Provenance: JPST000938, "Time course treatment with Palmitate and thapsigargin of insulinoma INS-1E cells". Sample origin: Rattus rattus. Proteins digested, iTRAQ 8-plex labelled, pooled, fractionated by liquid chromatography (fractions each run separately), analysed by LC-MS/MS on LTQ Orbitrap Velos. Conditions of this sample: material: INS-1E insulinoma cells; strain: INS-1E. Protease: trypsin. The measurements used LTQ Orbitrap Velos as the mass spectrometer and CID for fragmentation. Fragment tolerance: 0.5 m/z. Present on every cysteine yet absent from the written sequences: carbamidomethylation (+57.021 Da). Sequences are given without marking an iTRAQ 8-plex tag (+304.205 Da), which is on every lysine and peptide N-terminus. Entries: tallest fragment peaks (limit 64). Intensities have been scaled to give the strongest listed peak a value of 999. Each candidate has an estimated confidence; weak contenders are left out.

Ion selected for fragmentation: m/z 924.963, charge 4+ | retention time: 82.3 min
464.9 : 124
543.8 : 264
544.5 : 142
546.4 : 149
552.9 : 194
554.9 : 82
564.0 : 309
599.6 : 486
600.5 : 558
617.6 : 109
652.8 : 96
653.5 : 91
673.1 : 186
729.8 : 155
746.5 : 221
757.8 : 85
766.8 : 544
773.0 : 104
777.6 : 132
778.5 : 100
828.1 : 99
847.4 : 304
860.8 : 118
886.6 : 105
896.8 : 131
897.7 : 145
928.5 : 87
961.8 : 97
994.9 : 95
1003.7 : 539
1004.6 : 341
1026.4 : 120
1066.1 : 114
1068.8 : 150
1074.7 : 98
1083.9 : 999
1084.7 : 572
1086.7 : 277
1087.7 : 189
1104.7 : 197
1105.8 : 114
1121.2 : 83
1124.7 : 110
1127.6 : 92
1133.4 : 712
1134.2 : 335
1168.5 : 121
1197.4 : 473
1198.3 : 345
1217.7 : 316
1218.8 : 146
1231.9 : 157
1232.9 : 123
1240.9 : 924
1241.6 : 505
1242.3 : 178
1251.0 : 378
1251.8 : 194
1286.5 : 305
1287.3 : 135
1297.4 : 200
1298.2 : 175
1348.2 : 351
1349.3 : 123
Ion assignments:
y8: 928.5
y8++: 464.9
y10++: 564.0
y12++: 673.1
y14++: 773.0
y16++: 896.8
y17++: 961.8
y18++: 1026.4
y19++: 1083.9
y20++: 1133.4
y22++: 1240.9
y23++: 1297.4
b2: 546.4
b3: 617.6
b4: 746.5
b5: 847.4
b8: 1104.7
b9: 1217.7
b20++: 1251.0
b21++: 1286.5
b6-H2O: 886.6
b8-H2O: 1086.7
b20-H2O++: 1241.6
y11++ or b3-H2O: 599.6
b7 or b16++: 1003.7
y21++ or y11: 1197.4
b8-H2O isotope: 1087.7
b8 isotope: 1105.8
b9 isotope: 1218.8
Ranked matches: {"LQAETGVTISQVDEETFSIFAPTPTAM(+15.99)HEAR": "secure"}
Mods: oxidation on M27
Matched intensity: 57%
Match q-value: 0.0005
Measured neutral mass: 3695.823 Da
Stretches of unproven order: L1-Q2, G6-T8, S10-Q11, T16-F17, S18-I19, P22-T23, P24-R31